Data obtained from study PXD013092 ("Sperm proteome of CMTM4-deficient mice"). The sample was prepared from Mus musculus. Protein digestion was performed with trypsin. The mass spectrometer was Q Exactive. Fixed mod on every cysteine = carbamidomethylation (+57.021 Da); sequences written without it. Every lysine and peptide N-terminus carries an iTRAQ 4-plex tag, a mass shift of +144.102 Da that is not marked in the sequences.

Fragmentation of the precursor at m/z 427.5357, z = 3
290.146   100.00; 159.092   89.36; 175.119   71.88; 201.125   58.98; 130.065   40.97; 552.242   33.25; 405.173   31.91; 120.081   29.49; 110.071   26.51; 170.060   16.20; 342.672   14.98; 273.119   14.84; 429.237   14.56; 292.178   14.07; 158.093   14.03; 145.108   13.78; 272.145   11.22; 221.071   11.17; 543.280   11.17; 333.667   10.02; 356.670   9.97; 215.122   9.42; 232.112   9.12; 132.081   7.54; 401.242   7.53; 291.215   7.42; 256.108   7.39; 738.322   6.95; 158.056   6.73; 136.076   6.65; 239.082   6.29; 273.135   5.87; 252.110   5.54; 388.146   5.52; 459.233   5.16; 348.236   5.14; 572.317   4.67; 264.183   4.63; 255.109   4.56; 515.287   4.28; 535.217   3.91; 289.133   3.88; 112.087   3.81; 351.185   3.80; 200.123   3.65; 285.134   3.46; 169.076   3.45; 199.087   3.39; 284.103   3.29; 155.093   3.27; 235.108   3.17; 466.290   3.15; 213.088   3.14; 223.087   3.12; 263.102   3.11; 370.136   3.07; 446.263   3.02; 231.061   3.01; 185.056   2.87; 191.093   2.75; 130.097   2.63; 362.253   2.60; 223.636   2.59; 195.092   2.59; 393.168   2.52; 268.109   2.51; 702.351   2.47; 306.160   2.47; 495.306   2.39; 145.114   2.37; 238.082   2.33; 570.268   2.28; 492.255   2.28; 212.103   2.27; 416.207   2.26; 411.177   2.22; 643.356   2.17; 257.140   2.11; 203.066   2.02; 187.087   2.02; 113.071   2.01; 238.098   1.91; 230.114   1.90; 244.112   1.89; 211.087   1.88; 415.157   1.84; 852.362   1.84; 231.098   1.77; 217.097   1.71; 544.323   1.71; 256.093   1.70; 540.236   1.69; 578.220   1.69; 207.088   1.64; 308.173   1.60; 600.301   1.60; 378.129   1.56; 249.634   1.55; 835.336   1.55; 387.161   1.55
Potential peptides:
  FHNWFDDR, high
Modified residues: only the fixed ones
Theoretical neutral mass: 1279.5856 Da
Error: -0.3 ppm
Explained intensity: 62%
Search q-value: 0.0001
Order taken from the database: none
Fragment annotation: y2 (290.146); Imm-W (159.092); y1 (175.119); y4 (552.242); y3 (405.173); Imm-F (120.081); Imm-H (110.071); y2-NH3 (273.119); b2 (429.237); b1 (292.178); y1-NH3 (158.093); tag ion (145.108); b3^2+ (272.145); b3 (543.280); b4-NH3^2+ (356.670); b2^2+ (215.122); a2 (401.242); y5 (738.322); internal-HN (252.110); y3-NH3 (388.146); a1 (264.183); a3 (515.287); y4-NH3 (535.217); Imm-R-NH3 (112.087); internal-FD-CO (235.108); internal-FD (263.102); internal-DD (231.061); y4-NH3^2+ (268.109); internal-DD-CO (203.066); y6 (852.362); internal-FDD (378.129); y6-NH3 (835.336); y3-H2O (387.161)